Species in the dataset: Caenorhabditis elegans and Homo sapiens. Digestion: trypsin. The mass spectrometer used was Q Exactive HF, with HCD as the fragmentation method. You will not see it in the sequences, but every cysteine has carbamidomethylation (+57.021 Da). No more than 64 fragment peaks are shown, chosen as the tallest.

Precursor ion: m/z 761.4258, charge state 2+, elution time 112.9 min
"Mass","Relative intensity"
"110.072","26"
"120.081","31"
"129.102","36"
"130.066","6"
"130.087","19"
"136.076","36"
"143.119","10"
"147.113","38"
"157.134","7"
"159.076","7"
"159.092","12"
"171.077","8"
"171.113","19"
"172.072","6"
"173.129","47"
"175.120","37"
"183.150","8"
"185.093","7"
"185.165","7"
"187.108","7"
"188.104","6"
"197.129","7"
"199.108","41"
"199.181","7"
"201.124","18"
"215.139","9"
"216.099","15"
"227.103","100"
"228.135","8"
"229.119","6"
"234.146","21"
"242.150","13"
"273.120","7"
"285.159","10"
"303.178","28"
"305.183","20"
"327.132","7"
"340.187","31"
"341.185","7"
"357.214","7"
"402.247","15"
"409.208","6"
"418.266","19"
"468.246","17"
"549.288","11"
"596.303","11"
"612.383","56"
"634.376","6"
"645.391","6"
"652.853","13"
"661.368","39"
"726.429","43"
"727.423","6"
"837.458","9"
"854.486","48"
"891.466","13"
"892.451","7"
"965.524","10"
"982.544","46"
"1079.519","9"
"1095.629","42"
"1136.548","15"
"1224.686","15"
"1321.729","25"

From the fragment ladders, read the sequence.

The precursor is at m/z 761.4258, its charge is 2+, and its neutral mass is 1520.837 Da.

We read the y series from the C-terminus, starting from water plus a proton (19.018):
y1 175.120: +156.102 = R
y2 303.178: +128.058 = Q
y3 402.247: +99.069 = V
y5 612.383: +210.136 = a gap (could be L/I + P, in either order)
y6 726.429: +114.046 = N
y7 854.486: +128.057 = Q
y8 982.544: +128.058 = Q
y9 1095.629: +113.085 = L/I
y10 1224.686: +129.057 = E
y11 1321.729: +97.043 = P
From the end of the y ladder to the whole peptide (MH+): 200.12 = a gap (could be L/I + S, or T + V, in either order)

What the steps support is [gap 200.12]PELQQN[gap 210.136]VQR; they leave the rest open. I and L are not distinguished.

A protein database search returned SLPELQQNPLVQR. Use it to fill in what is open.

Gap 200.12 -> SL (200.116)
Gap 210.136 -> PL (210.137)
Total: 1520.831 Da calculated, 1520.837 Da from the precursor.

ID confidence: 99%
Fragment matches: 173.13 (a2) | 175.12 (y1) | 199.11 (internal-PE-CO) | 201.12 (b2) | 227.10 (internal-PE) | 228.14 (internal-VQ) | 242.15 (internal-LQ) | 303.18 (y2) | 340.19 (internal-LPE) | 402.25 (y3) | 409.21 (b4-H2O) | 468.25 (internal-PELQ) | 596.30 (internal-PELQQ) | 612.38 (y5) | 652.85 (y11-NH3++) | 661.37 (y11++) | 726.43 (y6) | 837.46 (y7-NH3) | 854.49 (y7) | 892.45 (b8-H2O) | 965.52 (y8-NH3) | 982.54 (y8) | 1095.63 (y9) | 1224.69 (y10) | 1321.73 (y11)